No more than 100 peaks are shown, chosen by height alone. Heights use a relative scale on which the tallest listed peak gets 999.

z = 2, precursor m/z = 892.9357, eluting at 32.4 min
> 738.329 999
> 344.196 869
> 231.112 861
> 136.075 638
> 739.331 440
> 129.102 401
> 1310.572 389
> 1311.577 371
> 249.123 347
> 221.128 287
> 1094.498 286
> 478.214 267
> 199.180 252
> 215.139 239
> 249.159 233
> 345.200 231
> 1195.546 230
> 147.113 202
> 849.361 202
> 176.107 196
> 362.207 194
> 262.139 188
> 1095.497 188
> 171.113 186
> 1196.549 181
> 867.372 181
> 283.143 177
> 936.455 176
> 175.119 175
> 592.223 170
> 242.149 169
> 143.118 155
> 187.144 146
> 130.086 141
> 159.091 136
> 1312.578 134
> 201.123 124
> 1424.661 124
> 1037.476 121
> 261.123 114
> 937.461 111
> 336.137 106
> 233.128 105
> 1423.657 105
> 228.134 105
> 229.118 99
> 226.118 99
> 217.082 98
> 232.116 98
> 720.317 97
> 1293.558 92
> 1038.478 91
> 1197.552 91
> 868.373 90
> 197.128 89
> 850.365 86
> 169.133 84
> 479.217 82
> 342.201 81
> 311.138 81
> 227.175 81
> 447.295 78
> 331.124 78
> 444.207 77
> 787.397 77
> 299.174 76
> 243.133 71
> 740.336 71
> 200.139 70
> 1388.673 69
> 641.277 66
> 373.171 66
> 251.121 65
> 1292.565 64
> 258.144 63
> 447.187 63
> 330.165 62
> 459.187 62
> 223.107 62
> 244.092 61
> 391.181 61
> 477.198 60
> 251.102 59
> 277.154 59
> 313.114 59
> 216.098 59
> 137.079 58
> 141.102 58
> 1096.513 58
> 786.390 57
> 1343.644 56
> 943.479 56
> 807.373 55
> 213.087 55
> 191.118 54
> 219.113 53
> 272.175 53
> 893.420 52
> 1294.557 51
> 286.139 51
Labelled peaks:
147.113 → y1 +K
262.139 → y2 +D
391.181 → y3 +E
478.214 → y4 +S
641.277 → y5 +Y
738.329 → y6 +P
867.372 → y7 +E
1037.476 → y9 +GI
1094.498 → y10 +G
1195.546 → y11 +T
1310.572 → y12 +D
1423.657 → y13 +I
249.123 → b2 +FT
362.207 → b3 +L
129.102 → y1-H2O
130.086 → y1-NH3
373.171 → y3-H2O
720.317 → y6-H2O
849.361 → y7-H2O
1292.565 → y12-H2O
231.112 → b2-H2O
344.196 → b3-H2O
787.397 → b8-H2O
221.128 → a2
143.118 → internal GI-CO
171.113 → internal GI
187.144 → internal TL-CO
197.128 → internal TL-H2O
199.180 → internal LI-CO
201.123 → internal ID-CO
215.139 → internal TL
216.098 → internal TGG
217.082 → internal DT
223.107 → internal YS-CO
227.175 → internal LI
228.134 → internal GGI
229.118 → internal ID
233.128 → internal PY-CO
243.133 → internal IE
251.102 → internal YS
261.123 → internal PY
330.165 → internal IDT
331.124 → internal DTGG
342.201 → internal LID
477.198 → internal EPYS
592.223 → internal PYSED
136.075 → immonium Y
137.079 → immonium Y 13C
232.116 → b2-H2O 13C
345.200 → b3-H2O 13C
479.217 → y4 13C
739.331 → y6 13C
740.336 → y6 13C2
850.365 → y7-H2O 13C
868.373 → y7 13C
1038.478 → y9 13C
1095.497 → y10 13C
1196.549 → y11 13C
1197.552 → y11 13C2
1293.558 → y12-H2O 13C
1294.557 → y12-H2O 13C2
1311.577 → y12 13C
1312.578 → y12 13C2
1424.661 → y13 13C
Peptide candidates:
1. FTLIDTGGIEPYSEDK - 99%
Error: +2.9 ppm
Cleavages seen: 13 of 15
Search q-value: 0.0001
Protein: GTPase Der (der, A3DE77)
Residues: 53-68
Measured neutral mass: 1783.857 Da

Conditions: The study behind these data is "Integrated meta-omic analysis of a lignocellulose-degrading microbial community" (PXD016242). The sample: organism: SEM1b microbial consortium (Ruminiclostridium thermocellum, Coprothermobacter proteolyticus, Methanothermobacter thermautotrophicus and others); material: cells from culture; medium: spruce cellulose medium; time: 18 h. Proteolytic enzyme: trypsin. Note that the data were acquired on Q Exactive with HCD fragmentation.